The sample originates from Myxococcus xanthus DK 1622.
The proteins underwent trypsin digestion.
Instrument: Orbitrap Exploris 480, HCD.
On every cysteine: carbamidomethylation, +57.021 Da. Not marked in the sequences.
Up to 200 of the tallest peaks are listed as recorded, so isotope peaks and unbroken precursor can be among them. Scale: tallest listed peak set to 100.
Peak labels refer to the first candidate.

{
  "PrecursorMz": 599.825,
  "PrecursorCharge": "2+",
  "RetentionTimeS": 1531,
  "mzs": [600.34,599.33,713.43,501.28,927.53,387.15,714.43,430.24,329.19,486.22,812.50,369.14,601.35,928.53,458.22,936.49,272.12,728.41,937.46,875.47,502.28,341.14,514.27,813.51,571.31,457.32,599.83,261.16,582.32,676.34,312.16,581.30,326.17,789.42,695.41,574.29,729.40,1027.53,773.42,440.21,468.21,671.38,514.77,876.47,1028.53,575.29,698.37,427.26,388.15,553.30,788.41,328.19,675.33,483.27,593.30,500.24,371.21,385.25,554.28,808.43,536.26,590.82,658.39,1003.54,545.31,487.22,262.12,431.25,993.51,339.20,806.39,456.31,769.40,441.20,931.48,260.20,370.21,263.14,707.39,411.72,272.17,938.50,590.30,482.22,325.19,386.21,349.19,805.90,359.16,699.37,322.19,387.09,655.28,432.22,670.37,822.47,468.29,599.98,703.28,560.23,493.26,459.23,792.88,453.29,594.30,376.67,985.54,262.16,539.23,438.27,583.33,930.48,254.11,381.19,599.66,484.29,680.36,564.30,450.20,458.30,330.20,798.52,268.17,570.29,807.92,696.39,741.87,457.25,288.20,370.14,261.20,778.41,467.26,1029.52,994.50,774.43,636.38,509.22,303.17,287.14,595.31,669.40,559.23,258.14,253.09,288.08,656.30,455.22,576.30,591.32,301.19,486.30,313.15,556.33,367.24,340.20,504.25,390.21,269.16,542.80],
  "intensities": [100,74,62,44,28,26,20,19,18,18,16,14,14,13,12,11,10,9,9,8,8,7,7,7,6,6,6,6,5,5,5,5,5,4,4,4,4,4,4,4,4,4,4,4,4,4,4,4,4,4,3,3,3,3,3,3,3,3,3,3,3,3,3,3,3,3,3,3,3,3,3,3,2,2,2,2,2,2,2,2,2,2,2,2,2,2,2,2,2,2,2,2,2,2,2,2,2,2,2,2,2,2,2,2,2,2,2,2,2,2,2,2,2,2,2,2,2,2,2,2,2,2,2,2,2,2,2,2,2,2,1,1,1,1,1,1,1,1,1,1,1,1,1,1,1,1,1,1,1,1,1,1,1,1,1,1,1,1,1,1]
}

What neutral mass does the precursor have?
Neutral mass: 1197.635 Da; formula: (m/z − 1.00728) × 2.

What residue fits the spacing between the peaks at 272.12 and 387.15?
Gap 115.03: aspartate (D), residue mass 115.03.

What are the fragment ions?
y3 +PGR at 329.19, y4 +T at 430.24, y5 +A at 501.28, y7 +LV at 713.43, y8 +V at 812.50, y9 +D at 927.53, b3 +N[+0.9840]GV at 272.12, b4 +D at 387.15, b5 +V at 486.22, b7 +LV at 698.37, b8 +A at 769.40, y3-NH3 at 312.16, y5-H2O at 483.27, y7-H2O at 695.41, b3-H2O at 254.11, b4-H2O at 369.14, b5-H2O at 468.21, b7-H2O at 680.36, a4 at 359.16, a5 at 458.22, a7 at 670.37, parent-H2O++ at 590.82, parent++ at 599.83, DVL internal at 328.19, VDVL internal at 427.26, y3 isotope at 330.20, b4-H2O isotope at 370.14, b4 isotope at 388.15, y4 isotope at 431.25, a5 isotope at 459.23, b5 isotope at 487.22, y5 isotope at 502.28, parent-H2O++ isotope at 591.32, b7 isotope at 699.37, y7 isotope at 714.43, y9 isotope at 928.53

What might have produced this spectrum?
N[+0.9840]GVDVLVATPGR (prob. 0.99)

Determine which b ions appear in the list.
b3, b4, b5, b7 and b8.

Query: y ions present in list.
y3, y4, y5, y7, y8 and y9.